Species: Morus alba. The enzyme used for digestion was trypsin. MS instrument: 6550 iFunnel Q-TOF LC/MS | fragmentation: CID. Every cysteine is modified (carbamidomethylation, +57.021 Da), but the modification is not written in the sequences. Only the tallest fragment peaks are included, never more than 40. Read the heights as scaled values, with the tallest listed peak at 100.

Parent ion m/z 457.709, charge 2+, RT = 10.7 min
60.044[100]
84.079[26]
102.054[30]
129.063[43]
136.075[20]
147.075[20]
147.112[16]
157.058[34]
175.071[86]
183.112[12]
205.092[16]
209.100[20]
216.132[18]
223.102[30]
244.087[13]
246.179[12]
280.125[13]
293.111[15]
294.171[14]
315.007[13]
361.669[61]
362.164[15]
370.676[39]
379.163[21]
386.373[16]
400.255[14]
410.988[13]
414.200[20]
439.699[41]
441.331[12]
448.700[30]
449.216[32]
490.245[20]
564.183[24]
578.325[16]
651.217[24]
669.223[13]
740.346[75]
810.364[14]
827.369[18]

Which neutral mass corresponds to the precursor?
913.403 Da. Working: subtract the proton mass 1.00728 from the m/z, then multiply by 2.

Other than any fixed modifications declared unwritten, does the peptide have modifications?
No, none.

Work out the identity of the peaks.
60.044 (a1); 102.054 (Imm-E); 136.075 (Imm-Y); 147.075 (a2); 147.112 (y1); 157.058 (b2-H2O); 175.071 (b2); 246.179 (y2); 293.111 (int. YE); 361.669 (y6-H2O++); 362.164 (y6-NH3++); 370.676 (y6++); 414.200 (y7++); 448.700 (p-H2O++); 490.245 (y4); 651.217 (b6-H2O); 740.346 (y6); 810.364 (y7-NH3); 827.369 (y7)

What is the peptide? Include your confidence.
SSSYEDVK
Estimated confidence: 95%
Could also be: nothing close

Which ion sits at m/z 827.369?
The ion y7 accounts for m/z 827.369: the last 7 residues (SSYEDVK), charge 1+.

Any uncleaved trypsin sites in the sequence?
None were missed.

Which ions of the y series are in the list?
y1, y2, y4, y6 and y7.